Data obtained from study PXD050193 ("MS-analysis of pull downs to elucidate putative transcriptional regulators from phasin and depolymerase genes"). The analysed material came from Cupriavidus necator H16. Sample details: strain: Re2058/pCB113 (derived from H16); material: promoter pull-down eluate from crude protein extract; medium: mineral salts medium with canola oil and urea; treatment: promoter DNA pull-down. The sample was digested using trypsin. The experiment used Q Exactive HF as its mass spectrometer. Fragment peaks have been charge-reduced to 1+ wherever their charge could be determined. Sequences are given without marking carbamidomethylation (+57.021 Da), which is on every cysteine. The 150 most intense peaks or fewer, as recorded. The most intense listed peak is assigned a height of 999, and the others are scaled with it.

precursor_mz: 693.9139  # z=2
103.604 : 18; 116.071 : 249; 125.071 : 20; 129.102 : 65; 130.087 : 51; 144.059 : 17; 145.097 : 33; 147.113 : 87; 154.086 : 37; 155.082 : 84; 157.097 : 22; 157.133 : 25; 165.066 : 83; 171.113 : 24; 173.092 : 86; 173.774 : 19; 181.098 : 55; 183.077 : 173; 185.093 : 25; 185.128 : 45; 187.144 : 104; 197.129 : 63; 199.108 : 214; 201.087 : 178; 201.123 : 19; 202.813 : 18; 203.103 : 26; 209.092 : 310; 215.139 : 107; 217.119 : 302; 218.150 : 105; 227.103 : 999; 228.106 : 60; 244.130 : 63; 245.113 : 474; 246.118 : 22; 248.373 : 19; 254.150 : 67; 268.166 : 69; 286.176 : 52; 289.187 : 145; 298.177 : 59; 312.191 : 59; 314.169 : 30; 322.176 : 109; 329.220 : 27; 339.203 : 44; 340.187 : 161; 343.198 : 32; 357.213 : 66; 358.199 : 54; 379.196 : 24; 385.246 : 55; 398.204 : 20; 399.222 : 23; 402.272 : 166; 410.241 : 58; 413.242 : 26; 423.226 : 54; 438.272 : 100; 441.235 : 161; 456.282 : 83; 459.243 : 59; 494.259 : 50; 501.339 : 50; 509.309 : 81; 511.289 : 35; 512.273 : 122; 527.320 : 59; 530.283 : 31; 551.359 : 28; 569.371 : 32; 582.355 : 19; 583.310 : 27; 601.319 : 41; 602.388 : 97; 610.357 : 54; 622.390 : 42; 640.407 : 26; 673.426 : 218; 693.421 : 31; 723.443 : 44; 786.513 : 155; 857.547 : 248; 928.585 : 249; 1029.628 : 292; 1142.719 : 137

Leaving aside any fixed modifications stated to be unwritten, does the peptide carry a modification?
Yes. Modification list: acetylation on the N-terminus.

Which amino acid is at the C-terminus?
The residue is lysine (K).

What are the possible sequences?
1) (ac)-TTLTAAIATVLAAK 85%

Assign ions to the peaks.
y1 +K 147.11
y2 +A 218.15
y3 +A 289.19
y4 +L 402.27
y5 +V 501.34
y6 +T 602.39
y7 +A 673.43
y8 +I 786.51
y9 +A 857.55
y10 +A 928.59
y11 +T 1029.63
y12 +L 1142.72
y13++ +T 622.39
b2 +(ac)-TT 245.11
b3 +L 358.20
b4 +T 459.24
b5 +A 530.28
b6 +A 601.32
y1-H2O 129.10
y1-NH3 130.09
y2-NH3 201.12
y4-NH3 385.25
y10-NH3++ 456.28
b2-H2O 227.10
b3-H2O 340.19
b4-H2O 441.24
b5-H2O 512.27
b6-H2O 583.31
a1 116.07
a2 217.12
int. TA-CO 145.10
int. TA-H2O 155.08
int. AI-CO 157.13
int. TA 173.09
int. AI 185.13
int. TL-CO 187.14
int. TL-H2O 197.13
int. TL 215.14
int. TAA 244.13
int. LTA-H2O 268.17
int. LTA 286.18
int. LTAA 357.21
b2-H2O 13C 228.11
b2 13C 246.12